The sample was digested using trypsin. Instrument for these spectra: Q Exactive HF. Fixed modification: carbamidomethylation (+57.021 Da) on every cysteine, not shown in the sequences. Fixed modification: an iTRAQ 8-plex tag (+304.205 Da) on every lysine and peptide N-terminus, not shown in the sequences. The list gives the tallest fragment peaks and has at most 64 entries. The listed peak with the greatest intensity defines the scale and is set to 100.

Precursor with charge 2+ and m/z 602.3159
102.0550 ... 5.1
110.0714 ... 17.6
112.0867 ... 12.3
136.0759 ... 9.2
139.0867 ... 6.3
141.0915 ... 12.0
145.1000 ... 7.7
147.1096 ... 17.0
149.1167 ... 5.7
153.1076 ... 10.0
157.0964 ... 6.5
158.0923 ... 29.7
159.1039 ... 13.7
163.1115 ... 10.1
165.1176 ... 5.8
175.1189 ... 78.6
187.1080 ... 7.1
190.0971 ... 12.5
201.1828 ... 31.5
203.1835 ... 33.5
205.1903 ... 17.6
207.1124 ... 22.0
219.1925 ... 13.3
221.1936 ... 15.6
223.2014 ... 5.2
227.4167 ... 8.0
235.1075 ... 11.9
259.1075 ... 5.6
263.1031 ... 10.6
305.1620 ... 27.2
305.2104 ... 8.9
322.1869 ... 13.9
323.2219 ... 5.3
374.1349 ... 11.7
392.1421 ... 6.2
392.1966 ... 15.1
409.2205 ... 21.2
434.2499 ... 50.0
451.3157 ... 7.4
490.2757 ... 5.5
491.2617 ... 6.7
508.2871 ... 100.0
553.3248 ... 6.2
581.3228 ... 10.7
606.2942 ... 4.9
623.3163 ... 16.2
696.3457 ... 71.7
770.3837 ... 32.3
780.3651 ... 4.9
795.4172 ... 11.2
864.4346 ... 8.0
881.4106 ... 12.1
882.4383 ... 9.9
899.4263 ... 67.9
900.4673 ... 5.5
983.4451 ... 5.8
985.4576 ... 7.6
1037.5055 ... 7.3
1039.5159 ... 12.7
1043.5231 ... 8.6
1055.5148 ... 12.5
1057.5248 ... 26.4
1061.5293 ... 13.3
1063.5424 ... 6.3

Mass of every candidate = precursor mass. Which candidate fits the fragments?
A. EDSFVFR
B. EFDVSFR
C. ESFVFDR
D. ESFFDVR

Candidate B: EFDVSFR. b and y ions with a match: 5 for A, 11 for B, 3 for C and 3 for D.

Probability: 0.99
Ion assignments: {"102.06": "imm E", "112.09": "imm R-NH3", "158.09": "y1-NH3", "175.12": "y1", "187.11": "internal VS", "207.11": "internal SF-CO", "235.11": "internal SF", "263.10": "internal FD", "305.16": "y2-NH3", "305.21": "whole tag", "322.19": "y2", "392.20": "y3-NH3", "409.22": "y3", "434.25": "b1", "490.28": "y4-H2O", "491.26": "y4-NH3", "508.29": "y4", "553.32": "a2", "581.32": "b2", "606.29": "y5-NH3", "623.32": "y5", "696.35": "b3", "770.38": "y6", "795.42": "b4", "864.43": "b5-H2O", "882.44": "b5"}